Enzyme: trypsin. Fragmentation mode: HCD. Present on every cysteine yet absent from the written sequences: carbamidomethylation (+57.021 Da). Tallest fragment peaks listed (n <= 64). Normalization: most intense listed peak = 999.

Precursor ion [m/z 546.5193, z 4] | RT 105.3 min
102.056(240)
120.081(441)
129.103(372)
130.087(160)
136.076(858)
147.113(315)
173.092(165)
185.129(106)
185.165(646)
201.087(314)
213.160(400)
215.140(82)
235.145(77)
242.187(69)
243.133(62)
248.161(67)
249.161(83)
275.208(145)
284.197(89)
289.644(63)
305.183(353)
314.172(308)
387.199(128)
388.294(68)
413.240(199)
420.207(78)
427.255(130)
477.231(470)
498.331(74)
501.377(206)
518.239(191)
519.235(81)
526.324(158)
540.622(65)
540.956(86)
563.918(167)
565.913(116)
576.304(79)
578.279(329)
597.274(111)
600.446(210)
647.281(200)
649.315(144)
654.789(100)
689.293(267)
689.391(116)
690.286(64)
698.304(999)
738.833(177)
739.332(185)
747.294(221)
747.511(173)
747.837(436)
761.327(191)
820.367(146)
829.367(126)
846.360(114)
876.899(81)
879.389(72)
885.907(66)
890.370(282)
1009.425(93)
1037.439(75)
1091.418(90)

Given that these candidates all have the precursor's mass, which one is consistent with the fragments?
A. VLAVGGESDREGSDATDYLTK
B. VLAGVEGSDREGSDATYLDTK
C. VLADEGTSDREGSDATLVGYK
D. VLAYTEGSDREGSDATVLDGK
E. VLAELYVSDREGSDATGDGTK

Choose E, VLAELYVSDREGSDATGDGTK. Matched b and y ions stand at 4 for A, 4 for B, 3 for C, 3 for D and 20 for E.

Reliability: 99%
Labelled peaks: 698.304 -> y14(2+), 136.076 -> Imm-Y, 185.165 -> a2, 477.231 -> y5, 747.837 -> y15(2+), 213.160 -> b2, 129.103 -> y1-H2O, 305.183 -> y3, 578.279 -> y6, 147.113 -> y1, 201.087 -> int(AE), 314.172 -> int(LAE), 689.293 -> y14-H2O(2+), 102.056 -> Imm-E, 413.240 -> b4, 739.332 -> y15-NH3(2+), 738.833 -> y15-H2O(2+), 173.092 -> int(AT), 130.087 -> y1-NH3, 526.324 -> b5, 820.367 -> y16-H2O(2+), 649.315 -> y7, 427.255 -> int(LAEL), 829.367 -> y16(2+), 689.391 -> b6, 597.274 -> y12(2+), 185.129 -> int(LA), 654.789 -> y13(2+), 284.197 -> b3, 215.140 -> int(EL-CO), 876.899 -> y17-H2O(2+), 420.207 -> y4, 1037.439 -> y11, 498.331 -> a5, 248.161 -> y2, 885.907 -> y17(2+), 289.644 -> y6(2+), 243.133 -> int(EL)